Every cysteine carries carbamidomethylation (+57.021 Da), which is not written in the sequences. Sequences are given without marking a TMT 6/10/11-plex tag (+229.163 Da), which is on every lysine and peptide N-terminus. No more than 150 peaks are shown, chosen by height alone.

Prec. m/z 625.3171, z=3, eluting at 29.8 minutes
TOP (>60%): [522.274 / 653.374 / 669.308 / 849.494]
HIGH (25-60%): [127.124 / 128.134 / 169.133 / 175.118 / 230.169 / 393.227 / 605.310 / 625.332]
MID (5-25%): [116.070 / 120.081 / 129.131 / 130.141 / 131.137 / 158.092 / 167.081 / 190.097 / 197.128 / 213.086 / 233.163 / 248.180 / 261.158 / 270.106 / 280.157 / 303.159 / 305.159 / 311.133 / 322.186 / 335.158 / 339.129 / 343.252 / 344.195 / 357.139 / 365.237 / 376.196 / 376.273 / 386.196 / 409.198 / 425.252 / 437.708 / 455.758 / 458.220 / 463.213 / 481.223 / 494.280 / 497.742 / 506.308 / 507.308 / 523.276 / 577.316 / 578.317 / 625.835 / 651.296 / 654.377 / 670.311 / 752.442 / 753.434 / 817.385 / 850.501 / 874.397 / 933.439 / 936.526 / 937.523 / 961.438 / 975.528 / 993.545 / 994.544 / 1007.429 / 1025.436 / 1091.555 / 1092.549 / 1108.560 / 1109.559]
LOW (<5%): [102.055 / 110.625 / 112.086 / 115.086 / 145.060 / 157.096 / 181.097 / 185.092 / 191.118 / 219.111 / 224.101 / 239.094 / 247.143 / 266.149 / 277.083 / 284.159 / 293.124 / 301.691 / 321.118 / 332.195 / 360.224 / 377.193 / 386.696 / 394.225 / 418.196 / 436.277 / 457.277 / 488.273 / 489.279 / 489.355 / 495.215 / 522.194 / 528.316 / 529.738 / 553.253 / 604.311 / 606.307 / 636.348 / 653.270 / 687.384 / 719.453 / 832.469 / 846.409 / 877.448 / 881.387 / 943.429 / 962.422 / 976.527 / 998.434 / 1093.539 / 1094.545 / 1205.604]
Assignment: YEM[+15.9949]PN[+0.9840]GSPVFIAFR (0.99)
Modifications: oxidation on M3 and deamidation on N5
Elemental formula: C84[13C]4H129N18[15N]O24S
Calculated monoisotopic mass: 1872.9283 Da
Share of listed intensity explained: 70%
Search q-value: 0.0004
Neutral mass: 1872.929 Da
Explained peaks:
102.06  imm. E
112.09  imm. R-NH3
120.08  imm. F
127.12  reporter ion
128.13  reporter ion
129.13  reporter ion
130.14  reporter ion
131.14  reporter ion
145.06  internal-GS
157.10  internal-SP-CO
158.09  y1-NH3
167.08  internal-SP-H2O
169.13  internal-PV-CO
175.12  y1
185.09  internal-SP
191.12  internal-AF-CO
197.13  internal-PV
213.09  internal-PN[+0.9840]
219.11  internal-AF
230.17  whole tag
233.16  internal-FI-CO
247.14  internal-VF
261.16  internal-FI
266.15  internal-SPV-H2O
270.11  internal-PN[+0.9840]G
277.08  internal-EM[+15.9949]
284.16  internal-SPV
305.16  y2-NH3
322.19  y2
332.20  internal-FIA
344.20  internal-PVF
357.14  internal-PN[+0.9840]GS
360.22  internal-VFI
365.24  a1
376.20  y3-NH3
425.25  y7++
457.28  internal-PVFI
488.27  y9-H2O++
489.28  y4-NH3
494.28  a2
506.31  y4
507.31  y4 13C
522.27  b2
523.28  b2 13C
528.32  internal-PVFIA
605.31  b3-CH4SO
606.31  b3-CH4SO 13C
636.35  y5-NH3
651.30  b3-H2O
653.37  y5
654.38  y5 13C
669.31  b3
670.31  b3 13C
752.44  y6
817.39  b5-CH4SO
832.47  y7-NH3
849.49  y7
850.50  y7 13C
881.39  b5
936.53  y8
937.52  y8 13C
961.44  b7-CH4SO
975.53  y9-H2O
976.53  y9-H2O 13C
993.55  y9
994.54  y9 13C
1007.43  b7-H2O
1025.44  b7
1091.56  y10-NH3

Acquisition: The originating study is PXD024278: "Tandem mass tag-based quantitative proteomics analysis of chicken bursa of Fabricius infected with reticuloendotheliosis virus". In terms of species, the sample is from Gallus gallus. Cleavage enzyme: trypsin. Fragmentation was carried out by HCD, with Q Exactive Plus as the instrument.